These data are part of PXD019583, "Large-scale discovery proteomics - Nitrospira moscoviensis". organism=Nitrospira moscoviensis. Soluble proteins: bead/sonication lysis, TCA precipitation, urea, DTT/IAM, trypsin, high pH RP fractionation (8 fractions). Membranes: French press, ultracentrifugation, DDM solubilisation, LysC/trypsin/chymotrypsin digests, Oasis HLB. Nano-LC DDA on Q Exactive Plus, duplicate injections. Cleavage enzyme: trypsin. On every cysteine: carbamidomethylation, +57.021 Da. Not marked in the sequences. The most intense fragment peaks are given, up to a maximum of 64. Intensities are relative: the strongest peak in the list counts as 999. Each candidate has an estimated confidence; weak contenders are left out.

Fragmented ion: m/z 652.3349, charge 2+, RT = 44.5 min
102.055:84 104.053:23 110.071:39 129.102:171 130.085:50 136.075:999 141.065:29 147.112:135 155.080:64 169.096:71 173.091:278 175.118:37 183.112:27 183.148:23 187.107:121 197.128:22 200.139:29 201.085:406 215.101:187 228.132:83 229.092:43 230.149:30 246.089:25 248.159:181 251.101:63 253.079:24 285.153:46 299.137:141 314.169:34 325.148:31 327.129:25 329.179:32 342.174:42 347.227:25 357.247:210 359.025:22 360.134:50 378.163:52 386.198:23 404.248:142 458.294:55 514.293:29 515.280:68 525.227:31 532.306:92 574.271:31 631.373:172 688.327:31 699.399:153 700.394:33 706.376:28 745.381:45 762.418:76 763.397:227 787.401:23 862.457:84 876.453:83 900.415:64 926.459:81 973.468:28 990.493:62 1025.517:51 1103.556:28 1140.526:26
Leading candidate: AELNNMVQGVTK [99%]
PTMs: none
Monoisotopic mass: 1302.6602 Da
Mass error: -3.8 ppm
Matched intensity: 44%
Bond coverage: 10 of 11
Protein: Large ribosomal subunit protein uL6 (rplF, A0A0K2G9V7)
Protein positions: 70-81
Organism: Nitrospira moscoviensis
Order not fixed by the main ion series: A1-E2
Fragment annotation: y1 = 147.112, y2 = 248.159, y3 = 347.227, y4 = 404.248, y5 = 532.306, y6 = 631.373, y7 = 762.418, y8 = 876.453, y9 = 990.493, b2 = 201.085, b3 = 314.169, b8 = 900.415, y1-18 = 129.102, y1-17 = 130.085, y2-18 = 230.149, y5-18 = 514.293, y5-17 = 515.280, y7-17 = 745.381, y9-17 = 973.468, b5-17 = 525.227, b11-17 = 1140.526, a2 = 173.091, internal VQG = 285.153, internal LNN = 342.174, internal NNM = 360.134, internal QGVT = 386.198, E immonium = 102.055, M immonium = 104.053